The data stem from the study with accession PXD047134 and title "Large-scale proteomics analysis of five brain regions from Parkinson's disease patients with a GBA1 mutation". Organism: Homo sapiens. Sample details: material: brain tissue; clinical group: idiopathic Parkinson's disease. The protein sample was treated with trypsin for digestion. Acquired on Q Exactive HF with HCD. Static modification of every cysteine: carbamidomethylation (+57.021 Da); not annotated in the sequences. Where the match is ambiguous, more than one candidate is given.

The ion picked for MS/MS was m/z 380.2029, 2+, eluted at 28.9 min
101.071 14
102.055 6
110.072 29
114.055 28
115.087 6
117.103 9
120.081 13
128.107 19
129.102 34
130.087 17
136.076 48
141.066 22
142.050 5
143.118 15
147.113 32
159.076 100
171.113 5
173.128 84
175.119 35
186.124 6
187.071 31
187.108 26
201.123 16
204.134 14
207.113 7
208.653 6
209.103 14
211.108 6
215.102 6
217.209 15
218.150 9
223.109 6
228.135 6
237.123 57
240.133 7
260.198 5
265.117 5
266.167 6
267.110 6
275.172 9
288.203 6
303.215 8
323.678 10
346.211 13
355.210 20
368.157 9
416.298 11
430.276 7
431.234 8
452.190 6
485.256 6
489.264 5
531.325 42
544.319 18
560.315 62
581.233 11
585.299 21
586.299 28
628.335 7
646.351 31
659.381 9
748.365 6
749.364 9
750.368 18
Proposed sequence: [+42.0106]-ATDAALR, possible, 50% or [+42.0106]-ATDAAIR, possible, 50%
Leucine and isoleucine cannot be told apart here.
Precursor neutral mass: 758.391 Da
Peak identities for the leading candidate: 114.055 b1, 175.119 y1, 187.108 a2, 215.102 b2, 288.203 y2, 323.678 y6++, 430.276 y4, 628.335 y6-H2O, 646.351 y6